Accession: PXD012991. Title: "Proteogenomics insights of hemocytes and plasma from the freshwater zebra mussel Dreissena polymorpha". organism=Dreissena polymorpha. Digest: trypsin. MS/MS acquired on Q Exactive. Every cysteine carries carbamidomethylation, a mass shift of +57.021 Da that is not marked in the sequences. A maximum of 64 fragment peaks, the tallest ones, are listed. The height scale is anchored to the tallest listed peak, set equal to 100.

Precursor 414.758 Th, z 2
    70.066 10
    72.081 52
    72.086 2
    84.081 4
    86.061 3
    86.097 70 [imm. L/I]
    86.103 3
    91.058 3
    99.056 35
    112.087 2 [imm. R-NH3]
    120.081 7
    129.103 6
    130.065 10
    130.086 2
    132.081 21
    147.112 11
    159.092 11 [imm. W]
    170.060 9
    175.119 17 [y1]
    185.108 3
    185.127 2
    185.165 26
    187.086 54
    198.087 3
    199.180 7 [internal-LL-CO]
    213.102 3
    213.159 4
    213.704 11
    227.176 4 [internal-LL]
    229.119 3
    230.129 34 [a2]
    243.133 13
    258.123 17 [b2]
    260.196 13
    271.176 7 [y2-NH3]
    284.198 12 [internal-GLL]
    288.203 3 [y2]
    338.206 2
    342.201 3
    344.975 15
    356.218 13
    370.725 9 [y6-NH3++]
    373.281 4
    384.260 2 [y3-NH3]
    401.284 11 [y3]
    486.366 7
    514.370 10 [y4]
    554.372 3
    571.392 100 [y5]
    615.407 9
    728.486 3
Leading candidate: AWGLLIR, confident
Formula: C40H65N11O8
Explained intensity: 46%
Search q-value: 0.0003
Protein match: carnitine O-palmitoyltransferase (DPMN_049597, A0A9D4CFV6)
Protein positions: 361-367
Organism: Dreissena polymorpha
Observed mass: 827.501 Da
Stretches of unproven order: A1-W2